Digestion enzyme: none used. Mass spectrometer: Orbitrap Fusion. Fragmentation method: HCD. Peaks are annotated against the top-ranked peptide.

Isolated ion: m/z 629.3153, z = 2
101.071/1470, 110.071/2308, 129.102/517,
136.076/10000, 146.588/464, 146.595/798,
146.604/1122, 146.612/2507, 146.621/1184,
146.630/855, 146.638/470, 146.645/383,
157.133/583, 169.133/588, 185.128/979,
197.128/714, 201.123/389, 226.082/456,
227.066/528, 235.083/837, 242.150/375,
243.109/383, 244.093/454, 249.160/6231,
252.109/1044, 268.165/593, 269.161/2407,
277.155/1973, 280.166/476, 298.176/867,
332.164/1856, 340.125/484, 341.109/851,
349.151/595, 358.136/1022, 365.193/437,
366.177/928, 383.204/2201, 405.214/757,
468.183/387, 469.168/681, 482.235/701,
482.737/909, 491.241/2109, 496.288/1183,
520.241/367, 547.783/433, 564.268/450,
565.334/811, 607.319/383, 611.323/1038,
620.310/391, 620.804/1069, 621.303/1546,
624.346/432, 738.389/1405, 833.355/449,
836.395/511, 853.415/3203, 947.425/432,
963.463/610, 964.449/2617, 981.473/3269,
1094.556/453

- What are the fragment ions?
  101.071 imm. Q
110.071 imm. H
136.076 imm. Y
242.150 internal LQ
243.109 internal NQ
244.093 internal QD
249.160 a2
252.109 internal NH
269.161 y2
277.155 b2
358.136 internal QDN
365.193 y3-H2O
366.177 y3-NH3
383.204 y3
405.214 b3
482.235 y8-H2O 2+
491.241 y8 2+
496.288 y4
520.241 b4
547.783 y9 2+
607.319 y5-NH3
620.310 precursor-H2O 2+
620.804 precursor-NH3 2+
621.303 precursor-NH3 2+ iso1
624.346 y5
738.389 y6
836.395 y7-NH3
853.415 y7
963.463 y8-H2O
964.449 y8-NH3
981.473 y8
1094.556 y9

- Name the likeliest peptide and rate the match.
  YLQDNQINHI, probability 0.99

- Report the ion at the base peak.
  m/z 136.076 is due to imm. Y, that is, the immonium ion of tyrosine.

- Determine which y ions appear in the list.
  y2, y3, y4, y5, y6, y7, y8 and y9.

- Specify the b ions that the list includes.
  b2, b3 and b4.

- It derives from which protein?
  Leucine-rich repeat transmembrane protein FLRT2 (FLRT2, O43155), residues 258 to 267.